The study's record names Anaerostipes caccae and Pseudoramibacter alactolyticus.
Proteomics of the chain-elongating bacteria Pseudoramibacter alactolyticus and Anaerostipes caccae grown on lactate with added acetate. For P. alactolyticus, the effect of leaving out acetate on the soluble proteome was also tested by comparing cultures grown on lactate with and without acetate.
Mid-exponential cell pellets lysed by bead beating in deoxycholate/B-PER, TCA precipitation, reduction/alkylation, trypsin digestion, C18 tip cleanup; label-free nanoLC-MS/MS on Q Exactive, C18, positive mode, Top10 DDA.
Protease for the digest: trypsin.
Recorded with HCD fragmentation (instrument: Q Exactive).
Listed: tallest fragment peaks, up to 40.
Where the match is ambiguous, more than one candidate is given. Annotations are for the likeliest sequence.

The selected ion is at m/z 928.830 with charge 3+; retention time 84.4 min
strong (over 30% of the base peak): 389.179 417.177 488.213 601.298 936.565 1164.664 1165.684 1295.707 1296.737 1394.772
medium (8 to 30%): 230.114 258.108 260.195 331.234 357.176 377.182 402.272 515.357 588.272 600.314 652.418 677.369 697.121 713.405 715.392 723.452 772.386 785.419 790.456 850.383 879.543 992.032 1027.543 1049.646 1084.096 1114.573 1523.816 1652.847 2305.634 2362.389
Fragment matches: [(260.195, "y2 +IK"), (331.234, "y3 +A"), (402.272, "y4 +A"), (515.357, "y5 +L"), (652.418, "y6 +H"), (723.452, "y7 +A"), (879.543, "y9 +GV"), (936.565, "y10 +G"), (1049.646, "y11 +I"), (1164.664, "y12 +D"), (1295.707, "y13 +M"), (1394.772, "y14 +V"), (1523.816, "y15 +E"), (1652.847, "y16 +Q[Deamidated]"), (992.032, "y20++"), (1027.543, "y21++ +A"), (1084.096, "y22++ +L"), (230.114, "b2 +QT"), (417.177, "b4-NH3"), (488.213, "b5-NH3"), (600.314, "b6-H2O"), (601.298, "b6-NH3"), (713.405, "b7-H2O"), (785.419, "b8-NH3"), (1114.573, "b12-H2O"), (377.182, "internal-TGFA")]
Potential peptides:
1. QTGFALLASGSVQ[Deamidated]EVMDIGGVAHLAAIK	fair, 70%
2. QTGFALLASGSVQEVMDIGGVAHLAAIK at M+1	speculative, 25%
Source protein: Pyruvate:ferredoxin oxidoreductase (nifJ, E6MEU9); Observed mass: 2783.468 Da